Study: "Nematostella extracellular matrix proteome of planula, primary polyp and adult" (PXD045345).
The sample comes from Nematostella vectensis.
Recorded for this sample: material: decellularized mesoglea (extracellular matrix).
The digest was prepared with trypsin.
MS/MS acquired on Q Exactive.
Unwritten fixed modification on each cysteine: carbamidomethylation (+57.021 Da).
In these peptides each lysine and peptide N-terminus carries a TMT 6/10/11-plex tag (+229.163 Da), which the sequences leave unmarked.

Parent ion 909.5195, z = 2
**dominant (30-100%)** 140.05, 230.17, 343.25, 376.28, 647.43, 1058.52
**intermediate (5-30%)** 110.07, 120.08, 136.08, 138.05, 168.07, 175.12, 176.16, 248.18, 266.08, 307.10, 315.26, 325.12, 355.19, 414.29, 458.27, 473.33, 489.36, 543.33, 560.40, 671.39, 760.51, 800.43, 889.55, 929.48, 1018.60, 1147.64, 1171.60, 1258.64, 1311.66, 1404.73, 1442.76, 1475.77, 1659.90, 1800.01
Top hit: IAEQEEEISALK
Reliability: secure
Modifications: only the fixed ones
Formula: C74[13C]8H138N16[15N]2O27
Matched intensity: 65%
Organism: Nematostella vectensis
Measured neutral mass: 1817.024 Da
Residues whose order the peaks leave open: none
Assigned peaks: 376.28 [y1] | 489.36 [y2] | 560.40 [y3] | 647.43 [y4] | 760.51 [y5] | 889.55 [y6] | 1018.60 [y7] | 1147.64 [y8] | 1404.73 [y10] | 1475.77 [y11] | 343.25 [b1] | 414.29 [b2] | 543.33 [b3] | 671.39 [b4] | 800.43 [b5] | 929.48 [b6] | 1058.52 [b7] | 1171.60 [b8] | 1258.64 [b9] | 1442.76 [b11] | 1311.66 [b10-H2O] | 315.26 [a1] | 230.17 [whole tag]